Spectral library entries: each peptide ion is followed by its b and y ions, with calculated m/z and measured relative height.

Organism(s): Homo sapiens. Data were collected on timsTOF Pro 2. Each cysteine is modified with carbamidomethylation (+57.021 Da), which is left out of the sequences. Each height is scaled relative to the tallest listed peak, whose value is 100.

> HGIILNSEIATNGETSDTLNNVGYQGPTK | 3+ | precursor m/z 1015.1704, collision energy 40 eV
308.172, 65 = b3
345.213, 49 = y3
402.235, 52 = y4
421.256, 47 = b4
489.274, 59 = b9^2
530.293, 51 = y5
534.340, 27 = b5
539.270, 80 = y10^2
646.336, 53 = y12^2
648.383, 46 = b6
660.849, 53 = b13^2
693.357, 47 = y6
703.849, 59 = y13^2
725.370, 34 = b14^2
735.415, 30 = b7
750.378, 100 = y7
775.894, 48 = b15^2
797.889, 44 = y15^2
819.410, 59 = b16^2
849.446, 66 = y8
864.457, 46 = b8
876.924, 35 = b17^2
890.921, 59 = y17^2
927.447, 72 = b18^2
947.943, 36 = y18^2
963.489, 76 = y9
977.541, 30 = b9
983.989, 59 = b19^2
998.466, 18 = y19^2
1033.985, 49 = y20^2
1041.011, 40 = b20^2
1048.579, 40 = b10
1077.532, 35 = y10
1098.032, 40 = b21^2
1147.567, 60 = b22^2
1149.626, 39 = b11
1176.077, 37 = b23^2
1190.616, 13 = y11
1198.564, 59 = y23^2
1263.669, 36 = b12
1321.638, 42 = b25^2
1350.149, 36 = b26^2
1449.733, 24 = b14
1493.723, 10 = y14
1594.771, 28 = y15

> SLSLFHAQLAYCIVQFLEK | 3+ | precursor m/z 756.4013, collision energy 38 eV
442.735, 74 = b8^2
499.277, 66 = b9^2
534.795, 45 = b10^2
536.308, 71 = y4
600.310, 46 = y9^2
664.366, 40 = y5
685.367, 69 = b6
696.342, 37 = b12^2
756.400, 41 = y12^2
756.404, 21 = b7
763.435, 59 = y6
802.419, 36 = b14^2
876.519, 43 = y7
884.462, 65 = b8
996.524, 75 = b17^2
997.547, 56 = b9
1034.040, 47 = y17^2
1036.550, 100 = y8
1068.584, 52 = b10
1231.647, 43 = b11
1270.650, 16 = y10
1391.678, 36 = b12
1504.762, 17 = b13

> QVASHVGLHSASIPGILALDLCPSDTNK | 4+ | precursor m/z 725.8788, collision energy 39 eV
261.156, 13 = y2
362.203, 13 = y3
411.177, 8 = y7^2
477.230, 21 = y4
523.262, 5 = b5
564.262, 22 = y5
587.802, 39 = b12^2
622.331, 25 = b6
644.344, 44 = b13^2
661.315, 71 = y6
721.381, 60 = b15^2
730.377, 2 = y13^2
777.923, 100 = b16^2
792.436, 13 = b8
821.346, 49 = y7
834.465, 20 = b17^2
869.984, 17 = b18^2
929.495, 13 = b9
934.430, 23 = y8
984.039, 36 = b20^2
1049.457, 43 = y9
1087.564, 12 = b11
1162.541, 17 = y10
1174.596, 21 = b12
1233.578, 19 = y11
1287.680, 13 = b13
1346.662, 6 = y12
1554.839, 16 = b16

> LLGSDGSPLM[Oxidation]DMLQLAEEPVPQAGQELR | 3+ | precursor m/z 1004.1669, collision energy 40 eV
284.197, 49 = b3
371.229, 45 = b4
449.741, 57 = y8^2
486.256, 5 = b5
543.277, 22 = b6
547.801, 43 = y10^2
602.326, 82 = y5
612.323, 60 = y11^2
630.309, 12 = b7
673.363, 63 = y6
712.362, 37 = y13^2
801.421, 37 = y7
840.446, 25 = b9
898.474, 58 = y8
987.482, 28 = b10
997.543, 34 = y9
1012.510, 100 = y18^2
1094.595, 97 = y10
1102.509, 28 = b11
1223.638, 51 = y11
1233.549, 24 = b12
1346.633, 29 = b13
1352.680, 27 = y12
1474.692, 27 = b14
1587.776, 54 = b15
1658.813, 31 = b16

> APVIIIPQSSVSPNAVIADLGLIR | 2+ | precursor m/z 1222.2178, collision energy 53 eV
268.166, 32 = b3
381.250, 40 = b4
401.287, 30 = y3
458.309, 17 = y4
494.334, 100 = b5
571.393, 26 = y5
607.418, 40 = b6
686.420, 9 = y6
704.471, 45 = b7
757.457, 34 = y7
832.529, 20 = b8
870.541, 11 = y8
919.561, 15 = b9
969.609, 24 = y9
1006.593, 21 = b10
1105.662, 28 = b11
1192.694, 32 = b12
1251.742, 11 = y12
1338.774, 10 = y13
1403.789, 22 = b14
1524.874, 31 = y15
1611.906, 13 = y16

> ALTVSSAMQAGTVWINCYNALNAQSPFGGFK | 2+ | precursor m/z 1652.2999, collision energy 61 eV
351.203, 49 = y3
408.224, 37 = y4
559.309, 24 = b6
652.345, 22 = y6
739.377, 100 = y7
761.386, 40 = b8
867.436, 23 = y8
889.445, 31 = b9
938.473, 29 = y9
960.482, 41 = b10
1017.503, 31 = b11
1052.516, 28 = y10
1118.551, 40 = b12
1165.600, 24 = y11
1236.637, 15 = y12
1350.680, 28 = y13
1673.774, 27 = y15

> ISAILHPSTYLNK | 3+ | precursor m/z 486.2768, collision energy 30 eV
272.160, 44 = b3
385.245, 45 = b4
480.251, 56 = y8^2
537.303, 86 = y4
628.854, 100 = y11^2
638.351, 24 = y5
672.370, 25 = y12^2
725.383, 41 = y6
822.436, 61 = y7
959.495, 73 = y8
1083.583, 30 = b10

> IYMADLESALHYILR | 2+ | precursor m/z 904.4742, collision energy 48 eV
277.155, 61 = b2
288.203, 53 = y2
401.287, 34 = y3
408.195, 54 = b3
564.350, 32 = y4
594.259, 32 = b5
701.409, 37 = y5
814.493, 100 = y6
885.531, 35 = y7
972.562, 43 = y8
994.455, 16 = b9
1101.605, 52 = y9
1107.539, 42 = b10
1214.689, 40 = y10
1329.716, 29 = y11
1400.753, 28 = y12
1407.661, 29 = b12
1531.794, 47 = y13

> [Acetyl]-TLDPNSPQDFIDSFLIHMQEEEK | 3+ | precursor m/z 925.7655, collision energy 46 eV
469.229, 100 = b4
753.351, 61 = y12^2
767.357, 92 = b7
883.427, 90 = y14^2
1154.034, 90 = y19^2
1202.560, 33 = y20^2

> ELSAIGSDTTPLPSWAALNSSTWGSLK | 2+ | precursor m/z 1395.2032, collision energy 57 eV
401.203, 19 = b4
404.250, 72 = y4
514.287, 82 = b5
571.309, 86 = b6
590.330, 100 = y5
658.341, 48 = b7
691.377, 44 = y6
773.368, 58 = b8
778.409, 50 = y7
865.441, 80 = y8
874.415, 19 = b9
975.463, 47 = b10
979.484, 36 = y9
1092.568, 55 = y10
1163.605, 74 = y11
1185.600, 52 = b12
1234.643, 67 = y12
1555.764, 26 = b15
1626.801, 42 = b16

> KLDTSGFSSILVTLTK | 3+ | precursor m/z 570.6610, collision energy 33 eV
561.361, 98 = y5
674.445, 53 = y6
787.529, 100 = y7
923.447, 84 = b9
1036.531, 72 = b10

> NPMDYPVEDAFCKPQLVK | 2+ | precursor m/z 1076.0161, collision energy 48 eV
458.170, 100 = b4
584.377, 41 = y5
621.234, 79 = b5
817.355, 52 = b7
872.502, 47 = y7
1019.571, 46 = y8
1061.424, 51 = b9
1530.798, 9 = y13

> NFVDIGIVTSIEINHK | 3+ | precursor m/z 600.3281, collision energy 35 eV
361.187, 76 = b3
398.215, 85 = y3
471.256, 65 = y8^2
577.332, 69 = y10^2
640.341, 41 = y5
753.425, 87 = y6
769.433, 64 = y14^2
840.457, 63 = y7
941.505, 83 = y8
1040.573, 100 = y9
1210.679, 42 = y11